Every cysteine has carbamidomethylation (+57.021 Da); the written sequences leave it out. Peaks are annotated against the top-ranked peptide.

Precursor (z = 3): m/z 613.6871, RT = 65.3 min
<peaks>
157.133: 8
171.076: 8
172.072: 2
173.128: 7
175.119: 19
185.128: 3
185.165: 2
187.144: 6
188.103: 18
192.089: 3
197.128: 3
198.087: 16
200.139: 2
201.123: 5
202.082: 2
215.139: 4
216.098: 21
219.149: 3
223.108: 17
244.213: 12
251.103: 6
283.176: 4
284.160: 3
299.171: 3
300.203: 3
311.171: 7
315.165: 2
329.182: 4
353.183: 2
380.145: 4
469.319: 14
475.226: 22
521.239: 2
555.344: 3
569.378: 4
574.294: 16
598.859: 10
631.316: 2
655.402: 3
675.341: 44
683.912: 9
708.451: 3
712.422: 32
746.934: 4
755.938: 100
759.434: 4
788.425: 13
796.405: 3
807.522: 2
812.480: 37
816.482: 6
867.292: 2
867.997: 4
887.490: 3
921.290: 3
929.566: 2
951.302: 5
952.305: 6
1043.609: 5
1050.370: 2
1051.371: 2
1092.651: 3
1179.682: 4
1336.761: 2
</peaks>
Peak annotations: 175.119 (y1), 569.378 (y5), 469.319 (y8++), 555.344 (y10++), 598.859 (y11++), 655.402 (y12++), 683.912 (y13++), 712.422 (y14++), 755.938 (y15++), 812.480 (y16++), 216.098 (b2), 329.182 (b3), 708.451 (y6-NH3), 807.522 (y7-NH3), 1092.651 (y10-NH3), 1179.682 (y11-NH3), 746.934 (y15-H2O++), 198.087 (b2-H2O), 311.171 (b3-H2O), 188.103 (a2), 157.133 (int IA-CO), 173.128 (int IS-CO), 185.128 (int IA), 187.144 (int TI-CO), 197.128 (int TI-H2O), 201.123 (int IS), 202.082 (int SGG), 215.139 (int TI), 315.165 (int ISGG)
Sequence: NTISGGLSGDLVRPIAIR, probability 99%
PTMs: none
Chemical formula: C79H139N25O25
Precursor error: +1.1 ppm
Intensity explained: 61%
Bonds covered: 10 of 17
Species: Entamoeba histolytica
Order not fixed by the main ion series: N1-T2, G9-D10, L11-R13, P14-I17

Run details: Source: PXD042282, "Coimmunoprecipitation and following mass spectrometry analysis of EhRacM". The sample derives from Entamoeba histolytica HM-1:IMSS. Cleaved with trypsin. Spectra from Orbitrap Fusion Lumos.